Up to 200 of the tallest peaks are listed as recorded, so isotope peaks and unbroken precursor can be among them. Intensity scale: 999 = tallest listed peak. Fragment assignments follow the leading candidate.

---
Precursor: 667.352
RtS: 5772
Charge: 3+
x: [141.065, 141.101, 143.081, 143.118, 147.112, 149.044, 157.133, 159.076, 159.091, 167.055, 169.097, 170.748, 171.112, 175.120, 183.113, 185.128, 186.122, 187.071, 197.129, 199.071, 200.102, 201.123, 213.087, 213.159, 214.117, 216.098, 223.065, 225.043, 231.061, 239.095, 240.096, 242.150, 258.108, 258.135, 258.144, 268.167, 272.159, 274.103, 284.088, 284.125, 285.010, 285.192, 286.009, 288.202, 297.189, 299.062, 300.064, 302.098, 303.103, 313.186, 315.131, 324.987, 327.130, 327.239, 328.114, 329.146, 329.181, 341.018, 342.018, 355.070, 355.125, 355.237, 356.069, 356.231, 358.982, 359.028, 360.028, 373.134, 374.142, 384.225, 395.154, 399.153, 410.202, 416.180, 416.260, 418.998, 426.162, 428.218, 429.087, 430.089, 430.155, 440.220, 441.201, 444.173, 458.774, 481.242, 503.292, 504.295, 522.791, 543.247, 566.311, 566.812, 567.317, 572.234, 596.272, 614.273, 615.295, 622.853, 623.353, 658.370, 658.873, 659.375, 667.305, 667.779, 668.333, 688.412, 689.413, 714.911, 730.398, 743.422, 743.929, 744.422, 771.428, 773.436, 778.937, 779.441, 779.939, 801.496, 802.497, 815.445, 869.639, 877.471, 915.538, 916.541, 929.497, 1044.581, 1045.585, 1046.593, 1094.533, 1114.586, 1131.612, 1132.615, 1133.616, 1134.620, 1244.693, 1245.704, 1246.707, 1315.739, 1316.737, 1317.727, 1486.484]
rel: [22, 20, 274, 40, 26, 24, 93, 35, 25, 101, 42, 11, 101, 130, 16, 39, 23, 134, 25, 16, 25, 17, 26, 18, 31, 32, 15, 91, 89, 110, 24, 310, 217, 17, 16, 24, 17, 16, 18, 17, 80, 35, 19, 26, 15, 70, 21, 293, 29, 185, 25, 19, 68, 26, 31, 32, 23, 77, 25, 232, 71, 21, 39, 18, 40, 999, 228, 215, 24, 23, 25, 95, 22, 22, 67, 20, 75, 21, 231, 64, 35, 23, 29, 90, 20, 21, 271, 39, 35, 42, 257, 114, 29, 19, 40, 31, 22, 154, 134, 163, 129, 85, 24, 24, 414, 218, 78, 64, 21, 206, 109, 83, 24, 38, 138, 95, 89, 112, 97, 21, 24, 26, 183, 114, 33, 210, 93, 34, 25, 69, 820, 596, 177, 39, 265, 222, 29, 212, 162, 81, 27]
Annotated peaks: 175.12 y1 +R | 288.20 y2 +I | 416.26 y3 +Q | 503.29 y4 +S | 688.41 y5 +K[+57.0215] | 801.50 y6 +L | 915.54 y7 +N | 1044.58 y8 +E | 522.79 y8++ | 1131.61 y9 +S | 566.31 y9++ | 1244.69 y10 +I | 622.85 y10++ | 1315.74 y11 +A | 658.37 y11++ | 714.91 y12++ +L | 743.42 y13++ +G | 778.94 y14++ +A | 929.50 y17++ +DDA | 143.08 b2 +AA | 258.11 b3 +D | 373.13 b4 +D | 444.17 b5 +A | 572.23 b7 +AG | 1114.59 y9-NH3 | 355.13 b4-H2O | 426.16 b5-H2O | 416.18 a5 | 143.12 int. GL-CO | 157.13 int. LA-CO | 159.08 int. AD-CO | 171.11 int. GL | 183.11 int. IS-H2O | 185.13 int. LA | 187.07 int. AD | 200.10 int. AAG | 201.12 int. IS | 216.10 int. SQ | 231.06 int. DD | 242.15 int. QI | 272.16 int. AIS | 302.10 int. ADD | 313.19 int. AAGL | 315.13 int. DAAG | 329.18 int. SQI | 355.24 int. GLAI | 303.10 int. ADD 13C | 374.14 b4 13C | 504.30 y4 13C | 566.81 y9++ 13C | 567.32 y9++ 13C2 | 623.35 y10++ 13C | 658.87 y11++ 13C | 659.38 y11++ 13C2 | 689.41 y5 13C | 743.93 y13++ 13C | 779.44 y14++ 13C | 779.94 y14++ 13C2 | 802.50 y6 13C | 916.54 y7 13C | 1045.59 y8 13C | 1046.59 y8 13C2 | 1132.62 y9 13C | 1133.62 y9 13C2 | 1134.62 y9 13C3 | 1245.70 y10 13C | 1246.71 y10 13C2 | 1316.74 y11 13C
Rank 1: AADDAAGLAISENLK[+57.0215]SQIR, 90%
PTMs: carbamidomethylation on K15; Explained intensity: 66%; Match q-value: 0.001; Precursor neutral mass: 1999.034 Da; Residues whose order the peaks leave open: none

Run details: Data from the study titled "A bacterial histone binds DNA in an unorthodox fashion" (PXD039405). Recorded for this sample: organism: Bdellovibrio bacteriovorus; material: cells; extract: whole cell extract; method: Q Exactive, HCD, 120 min gradient. The digest was prepared with trypsin. These are HCD spectra.